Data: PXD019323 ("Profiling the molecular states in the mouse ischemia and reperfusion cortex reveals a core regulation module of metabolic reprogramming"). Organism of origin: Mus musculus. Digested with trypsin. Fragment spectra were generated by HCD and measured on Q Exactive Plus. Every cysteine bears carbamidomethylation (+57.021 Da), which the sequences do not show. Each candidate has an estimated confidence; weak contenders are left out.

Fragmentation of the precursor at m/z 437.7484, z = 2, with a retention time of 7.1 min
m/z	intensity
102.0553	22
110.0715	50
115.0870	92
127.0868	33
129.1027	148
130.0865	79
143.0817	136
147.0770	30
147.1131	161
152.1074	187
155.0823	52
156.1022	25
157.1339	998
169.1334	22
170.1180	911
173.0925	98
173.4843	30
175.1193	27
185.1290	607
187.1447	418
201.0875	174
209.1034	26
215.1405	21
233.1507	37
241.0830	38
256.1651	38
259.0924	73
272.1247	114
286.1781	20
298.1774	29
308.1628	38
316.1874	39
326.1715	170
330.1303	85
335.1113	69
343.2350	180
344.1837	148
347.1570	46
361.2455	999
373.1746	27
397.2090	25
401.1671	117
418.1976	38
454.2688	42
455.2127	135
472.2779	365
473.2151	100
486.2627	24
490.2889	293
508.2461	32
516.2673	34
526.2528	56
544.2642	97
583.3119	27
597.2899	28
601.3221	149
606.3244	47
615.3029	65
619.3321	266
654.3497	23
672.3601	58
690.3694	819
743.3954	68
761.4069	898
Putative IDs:
1. IAAEEK(hib)K | 0.90
PTMs: hydroxyisobutyrylation on K6; Molecular formula: C38H67N9O14; Theoretical neutral mass: 873.4807 Da; Intensity explained: 73%; Bonds covered: 6 of 6; Species: Mus musculus
Annotated peaks: immonium E = 102.0553, internal-AA-CO = 115.0870, y1-H2O = 129.1027, y1-NH3 = 130.0865, internal-AA = 143.0817, y1 = 147.1131, a2 = 157.1339, internal-AE-CO = 173.0925, b2 = 185.1290, internal-AE = 201.0875, internal-EE-H2O = 241.0830, b3 = 256.1651, internal-EE = 259.0924, internal-AAE = 272.1247, internal-EK(hib)-CO = 316.1874, internal-EK(hib)-H2O = 326.1715, internal-AEE = 330.1303, y2-H2O = 343.2350, internal-EK(hib) = 344.1837, y2 = 361.2455, internal-AAEE = 401.1671, y3-H2O = 472.2779, y3 = 490.2889, internal-AEEK(hib) = 544.2642, y4-H2O = 601.3221, y4 = 619.3321, y5-H2O = 672.3601, y5 = 690.3694, y6-H2O = 743.3954, y6 = 761.4069